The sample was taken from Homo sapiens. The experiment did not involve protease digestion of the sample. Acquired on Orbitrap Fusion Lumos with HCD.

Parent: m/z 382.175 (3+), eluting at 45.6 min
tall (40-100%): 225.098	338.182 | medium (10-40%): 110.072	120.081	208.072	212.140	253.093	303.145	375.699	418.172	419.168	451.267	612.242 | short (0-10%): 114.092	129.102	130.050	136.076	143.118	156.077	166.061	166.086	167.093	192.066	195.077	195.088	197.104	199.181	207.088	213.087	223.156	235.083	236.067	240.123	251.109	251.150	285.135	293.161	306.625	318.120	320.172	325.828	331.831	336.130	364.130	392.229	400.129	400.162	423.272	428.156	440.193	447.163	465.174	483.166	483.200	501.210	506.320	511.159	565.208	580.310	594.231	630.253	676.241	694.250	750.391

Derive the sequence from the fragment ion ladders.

Precursor (3+) at m/z 382.175: neutral mass 1143.503 Da.

We read the y series from the C-terminus, starting from water plus a proton (19.018):
y1 166.086: +147.068 = F
y2 303.145: +137.059 = H
y3 418.172: +115.027 = D
y4 565.208: +147.036 = M(+15.99)
y5 694.250: +129.042 = E
Between the last y ion and the whole peptide (MH+): 450.26 = an unresolved gap

The b series goes from the N-terminus, and its starting value is a proton (1.007):
b2 225.098: +224.091 = tentatively H + S, order unknown
b3 338.182: +113.084 = L/I
b4 451.267: +113.085 = L/I
b5 580.310: +129.043 = E

So far the sequence reads [224.091 Da]LLEM(ox)DHF, with masses in place of the unread parts. Any L could be I.

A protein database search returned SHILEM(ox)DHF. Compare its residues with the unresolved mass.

224.091 Da is SH, whose residues add up to 224.091.
Calculated mass 1143.502 Da; observed 1143.503 Da.

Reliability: very strong
Peaks accounted for: b2 225.098, b3 338.182, immonium H 110.072, immonium F 120.081, y2 303.145, internal-DH 253.093, y3 418.172, b4 451.267, y4 565.208, y1 166.086, y5-H2O 676.241, b3-H2O 320.172, y4-CH4SO 501.210, a2 197.104, y3-H2O 400.162, b5 580.310, y2-H2O 285.135, internal-M(ox)DH 400.129, b2-H2O 207.088, internal-HI 251.150, internal-HI-CO 223.156, a4 423.272, y5-CH4SO 630.253, y5 694.250